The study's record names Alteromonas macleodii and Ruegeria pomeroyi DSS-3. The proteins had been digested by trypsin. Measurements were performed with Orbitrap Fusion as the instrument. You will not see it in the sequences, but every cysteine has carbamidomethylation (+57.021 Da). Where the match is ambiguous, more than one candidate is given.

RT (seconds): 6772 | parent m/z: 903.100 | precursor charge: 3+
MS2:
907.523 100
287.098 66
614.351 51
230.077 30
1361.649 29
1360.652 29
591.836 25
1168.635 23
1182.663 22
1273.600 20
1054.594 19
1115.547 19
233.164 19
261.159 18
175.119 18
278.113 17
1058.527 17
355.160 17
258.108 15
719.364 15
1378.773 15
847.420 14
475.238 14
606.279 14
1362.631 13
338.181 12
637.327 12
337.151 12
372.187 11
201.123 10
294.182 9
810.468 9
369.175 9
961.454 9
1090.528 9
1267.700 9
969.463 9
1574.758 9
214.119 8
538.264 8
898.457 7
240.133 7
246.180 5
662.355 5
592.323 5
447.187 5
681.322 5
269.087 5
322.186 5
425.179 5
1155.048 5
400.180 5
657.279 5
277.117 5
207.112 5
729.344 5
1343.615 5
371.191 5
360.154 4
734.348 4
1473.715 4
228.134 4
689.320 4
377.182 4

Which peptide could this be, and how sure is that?
DNGLQEISFETISGTGPNGAIMHYR 99%

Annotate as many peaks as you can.
y1 (175.119) | b2 (230.077) | b3-18 (269.087) | b3 (287.098) | y2 (338.181) | internal LQE (371.191) | a4 (372.187) | b4 (400.180) | y3 (475.238) | y4 (606.279) | b6 (657.279) | y5 (719.364) | y7 (847.420) | y8 (961.454) | y18(2+) (969.463) | y9 (1058.527) | y20(2+) (1090.528) | y10 (1115.547) | y12 (1273.600) | y13-17 (1343.615) | y13 (1360.652) | y13 13C (1361.649) | y14 (1473.715) | y15 (1574.758)

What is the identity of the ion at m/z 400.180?
m/z 400.180 = b4; the first 4 residues (DNGL), charge 1+.